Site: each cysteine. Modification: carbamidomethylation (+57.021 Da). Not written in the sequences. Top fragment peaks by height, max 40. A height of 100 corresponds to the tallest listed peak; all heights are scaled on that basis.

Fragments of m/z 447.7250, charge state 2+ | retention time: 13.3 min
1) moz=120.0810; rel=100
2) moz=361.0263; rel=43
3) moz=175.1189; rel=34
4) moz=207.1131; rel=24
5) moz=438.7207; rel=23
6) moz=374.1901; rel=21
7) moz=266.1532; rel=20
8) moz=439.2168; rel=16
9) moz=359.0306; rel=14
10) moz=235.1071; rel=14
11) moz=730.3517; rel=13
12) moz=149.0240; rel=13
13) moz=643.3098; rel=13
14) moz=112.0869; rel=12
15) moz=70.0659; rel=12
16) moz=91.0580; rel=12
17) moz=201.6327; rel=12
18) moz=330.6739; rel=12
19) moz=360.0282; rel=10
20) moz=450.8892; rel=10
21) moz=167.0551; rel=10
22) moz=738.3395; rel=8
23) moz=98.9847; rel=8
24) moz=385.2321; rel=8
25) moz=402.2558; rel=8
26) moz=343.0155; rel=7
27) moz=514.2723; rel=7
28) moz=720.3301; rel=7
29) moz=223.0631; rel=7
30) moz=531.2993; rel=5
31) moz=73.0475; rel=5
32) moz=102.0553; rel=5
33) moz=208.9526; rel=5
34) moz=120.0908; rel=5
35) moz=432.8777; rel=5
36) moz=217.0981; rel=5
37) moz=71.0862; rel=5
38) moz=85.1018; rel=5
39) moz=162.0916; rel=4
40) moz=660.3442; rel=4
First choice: FSEEARR
Confidence in the match: confident, 99%
Other contenders: -
Formula: C37H59N13O13
Monoisotopic mass: 893.4355 Da
Share of listed intensity explained: 61%
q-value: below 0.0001
Observed mass: 893.435 Da
Peaks accounted for: imm F at 120.0810; y1 at 175.1189; a2 at 207.1131; parent-H2O 2+ at 438.7207; y6 2+ at 374.1901; y4 2+ at 266.1532; b2 at 235.1071; y6-NH3 at 730.3517; y5-NH3 at 643.3098; imm R-NH3 at 112.0869; y5 2+ at 330.6739; y3-NH3 at 385.2321; y3 at 402.2558; y4-NH3 at 514.2723; b6 at 720.3301; y4 at 531.2993; imm E at 102.0553; b2-H2O at 217.0981; y5 at 660.3442

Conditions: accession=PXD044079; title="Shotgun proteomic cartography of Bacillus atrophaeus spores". Source species: Bacillus atrophaeus ATCC 9372. Experimental condition: strain: ATCC 9372; material: spores; extract: SDS-PAGE single band, trypsin digest. Digested with trypsin. Instrument | Q Exactive HF.